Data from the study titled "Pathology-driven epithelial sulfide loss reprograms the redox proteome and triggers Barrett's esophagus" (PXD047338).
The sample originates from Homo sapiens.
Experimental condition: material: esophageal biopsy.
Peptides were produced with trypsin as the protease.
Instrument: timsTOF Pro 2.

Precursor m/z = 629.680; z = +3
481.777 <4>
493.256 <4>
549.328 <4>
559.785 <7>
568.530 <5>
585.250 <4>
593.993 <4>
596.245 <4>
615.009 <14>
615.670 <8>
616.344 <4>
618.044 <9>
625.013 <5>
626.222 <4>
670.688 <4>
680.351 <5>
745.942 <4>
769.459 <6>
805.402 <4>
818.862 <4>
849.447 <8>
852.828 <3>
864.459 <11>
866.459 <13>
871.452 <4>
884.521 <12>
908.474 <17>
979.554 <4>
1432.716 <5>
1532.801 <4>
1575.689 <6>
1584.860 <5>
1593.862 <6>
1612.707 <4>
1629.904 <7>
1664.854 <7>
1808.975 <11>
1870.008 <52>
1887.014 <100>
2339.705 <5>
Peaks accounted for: 481.777: b10-NH3^2+; 559.785: y10-NH3^2+; 585.250: y5; 616.344: y11-NH3^2+; 849.447: b9-NH3; 866.459: b9; 871.452: y17-NH3^2+; 908.474: y8; 979.554: b10; 1593.862: b16-H2O; 1629.904: y16; 1887.014: precursor
ID: KEGGLGPLNIPLLADVTR and an aluminium ion in place of three protons (+23.958 Da), position not fixed by the fragments
Assignment confidence: 0.40
Other candidates: anything else (confidence 0.60)
Neutral mass: 1886.018 Da